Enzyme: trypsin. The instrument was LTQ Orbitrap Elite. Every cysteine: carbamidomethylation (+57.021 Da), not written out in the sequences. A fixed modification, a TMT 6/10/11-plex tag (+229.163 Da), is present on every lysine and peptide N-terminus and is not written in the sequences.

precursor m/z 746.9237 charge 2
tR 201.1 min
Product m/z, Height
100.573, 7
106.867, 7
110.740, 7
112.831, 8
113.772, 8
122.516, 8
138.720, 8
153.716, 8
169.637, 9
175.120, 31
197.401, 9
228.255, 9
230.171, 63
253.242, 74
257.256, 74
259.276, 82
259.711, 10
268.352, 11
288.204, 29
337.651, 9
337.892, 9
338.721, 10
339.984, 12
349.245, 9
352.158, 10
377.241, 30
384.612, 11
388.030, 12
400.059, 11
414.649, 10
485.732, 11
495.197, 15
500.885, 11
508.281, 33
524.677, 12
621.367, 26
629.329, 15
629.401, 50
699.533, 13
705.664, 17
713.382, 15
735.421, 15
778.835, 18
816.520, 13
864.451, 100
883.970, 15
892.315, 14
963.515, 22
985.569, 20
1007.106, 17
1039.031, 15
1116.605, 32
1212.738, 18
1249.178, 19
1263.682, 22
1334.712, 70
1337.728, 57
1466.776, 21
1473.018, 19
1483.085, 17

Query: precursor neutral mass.
M = (m/z − 1.00728) × 2 = 1491.833 Da.

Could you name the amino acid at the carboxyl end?
Arginine, written R.

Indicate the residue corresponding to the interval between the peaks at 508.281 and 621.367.
The gap comes to 113.086. The residue that fits is leucine or isoleucine (L/I), residue mass 113.084.

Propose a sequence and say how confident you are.
FMLQDVLELR
Match confidence: 0.99

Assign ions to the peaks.
b(5) 864.45
intact tag 230.17
y(5) 629.40
b(2) 508.28
y(9) 1116.61
y(1) 175.12
b(1) 377.24
y(2) 288.20
b(3) 621.37
b(6) 963.52
y(8) 985.57
a(1) 349.25

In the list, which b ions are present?
b1, b2, b3, b5 and b6.

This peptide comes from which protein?
eIF4G (A0A140D2S1), residues 1064 to 1073 (not unique: other genes encoding it, 1).

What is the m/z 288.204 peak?
m/z 288.204: y(2), the last 2 residues (LR), charge 1+.